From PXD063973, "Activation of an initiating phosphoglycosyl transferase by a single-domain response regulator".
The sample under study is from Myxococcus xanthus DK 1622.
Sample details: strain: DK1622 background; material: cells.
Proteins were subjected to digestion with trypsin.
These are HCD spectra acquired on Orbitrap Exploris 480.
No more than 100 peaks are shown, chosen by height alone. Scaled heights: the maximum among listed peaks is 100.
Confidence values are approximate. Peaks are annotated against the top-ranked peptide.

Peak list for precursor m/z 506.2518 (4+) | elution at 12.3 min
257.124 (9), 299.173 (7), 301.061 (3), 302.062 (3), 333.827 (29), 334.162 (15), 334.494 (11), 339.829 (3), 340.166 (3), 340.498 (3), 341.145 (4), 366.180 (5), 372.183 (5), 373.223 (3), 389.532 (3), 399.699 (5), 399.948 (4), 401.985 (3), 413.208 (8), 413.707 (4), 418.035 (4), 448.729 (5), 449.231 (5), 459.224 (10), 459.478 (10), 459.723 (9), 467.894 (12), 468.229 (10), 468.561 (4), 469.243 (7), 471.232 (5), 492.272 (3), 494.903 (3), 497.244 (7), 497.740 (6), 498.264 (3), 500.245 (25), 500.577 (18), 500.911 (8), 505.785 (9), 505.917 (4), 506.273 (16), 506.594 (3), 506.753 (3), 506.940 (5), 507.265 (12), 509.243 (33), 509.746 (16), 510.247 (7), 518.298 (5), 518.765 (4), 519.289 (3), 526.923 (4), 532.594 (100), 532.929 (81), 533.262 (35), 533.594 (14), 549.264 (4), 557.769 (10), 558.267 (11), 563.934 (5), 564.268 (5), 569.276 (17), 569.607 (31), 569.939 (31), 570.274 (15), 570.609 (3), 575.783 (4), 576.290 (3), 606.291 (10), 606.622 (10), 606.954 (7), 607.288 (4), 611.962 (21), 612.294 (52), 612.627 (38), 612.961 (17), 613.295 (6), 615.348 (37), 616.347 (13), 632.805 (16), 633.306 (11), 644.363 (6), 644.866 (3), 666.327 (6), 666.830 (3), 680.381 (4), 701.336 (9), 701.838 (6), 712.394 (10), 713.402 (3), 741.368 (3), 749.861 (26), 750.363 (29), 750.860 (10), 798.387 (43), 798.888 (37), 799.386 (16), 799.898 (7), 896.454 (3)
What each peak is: [(373.223, "y3"), (518.765, "y9++"), (575.783, "y10++"), (632.805, "y11++"), (701.336, "y12++"), (467.894, "y12+++"), (749.861, "y13++"), (500.245, "y13+++"), (798.387, "y14++"), (532.594, "y14+++"), (299.173, "b3"), (741.368, "b7-NH3"), (468.229, "y12+++ 13C"), (468.561, "y12+++ 13C2"), (500.577, "y13+++ 13C"), (500.911, "y13+++ 13C2"), (532.929, "y14+++ 13C"), (533.262, "y14+++ 13C2"), (533.594, "y14+++ 13C3"), (576.290, "y10++ 13C"), (633.306, "y11++ 13C"), (701.838, "y12++ 13C"), (750.363, "y13++ 13C"), (750.860, "y13++ 13C2"), (798.888, "y14++ 13C"), (799.386, "y14++ 13C2")]
Best candidate: GLQQPPHNNSFSGREPTR (confidence 99%)
Theoretical neutral mass: 2020.9827 Da; Precursor mass error: -2.3 ppm; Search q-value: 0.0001; Taxon: Myxococcus xanthus; Residues the ladder does not order: G1-Q3, S10-E15, P16-R18